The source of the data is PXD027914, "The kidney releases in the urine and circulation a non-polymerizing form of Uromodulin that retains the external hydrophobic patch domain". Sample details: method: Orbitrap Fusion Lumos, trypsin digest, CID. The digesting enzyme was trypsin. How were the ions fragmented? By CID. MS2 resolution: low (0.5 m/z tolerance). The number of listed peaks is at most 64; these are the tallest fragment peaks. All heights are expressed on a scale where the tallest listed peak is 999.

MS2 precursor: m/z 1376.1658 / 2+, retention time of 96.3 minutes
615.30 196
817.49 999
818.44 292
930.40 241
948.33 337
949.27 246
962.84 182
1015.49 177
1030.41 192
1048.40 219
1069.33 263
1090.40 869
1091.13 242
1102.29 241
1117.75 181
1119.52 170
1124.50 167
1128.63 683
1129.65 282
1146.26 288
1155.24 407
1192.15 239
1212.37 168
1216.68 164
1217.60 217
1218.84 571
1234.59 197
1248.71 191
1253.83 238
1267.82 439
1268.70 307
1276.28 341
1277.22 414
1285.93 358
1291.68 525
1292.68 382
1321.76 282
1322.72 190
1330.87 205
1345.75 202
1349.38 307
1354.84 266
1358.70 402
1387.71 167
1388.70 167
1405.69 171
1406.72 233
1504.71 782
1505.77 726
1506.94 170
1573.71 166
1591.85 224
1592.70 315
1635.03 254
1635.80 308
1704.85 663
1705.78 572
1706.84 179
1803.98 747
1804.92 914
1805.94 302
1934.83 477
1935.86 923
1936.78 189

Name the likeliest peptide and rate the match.
TVDKSTGKPTLYNVSLVMSDTAGTCY, 99%

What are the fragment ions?
| m/z | ion |
|---|---|
| 948.33 | y9 |
| 1934.83 | y18 |
| 1218.84 | y23²⁺ |
| 1276.28 | y24²⁺ |
| 1015.49 | b10 |
| 1128.63 | b11 |
| 1291.68 | b12 |
| 1405.69 | b13 |
| 1504.71 | b14 |
| 1591.85 | b15 |
| 1704.85 | b16 |
| 1803.98 | b17 |
| 1069.33 | b20²⁺ |
| 1119.52 | b21²⁺ |
| 930.40 | y9-H2O |
| 1387.71 | b13-H2O |
| 1388.70 | b13-NH3 |
| 1573.71 | b15-H2O |
| 615.30 | y6 or b6-NH3 |
| 817.49 | b8 or y8 |
| 949.27 | y9 M+1 |
| 1129.65 | b11 M+1 |
| 1292.68 | b12 M+1 |
| 1505.77 | b14 M+1 |
| 1705.78 | b16 M+1 |
| 1804.92 | b17 M+1 |

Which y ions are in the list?
y9, y18, y23 and y24.

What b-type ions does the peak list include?
b10, b11, b12, b13, b14, b15, b16, b17, b20 and b21.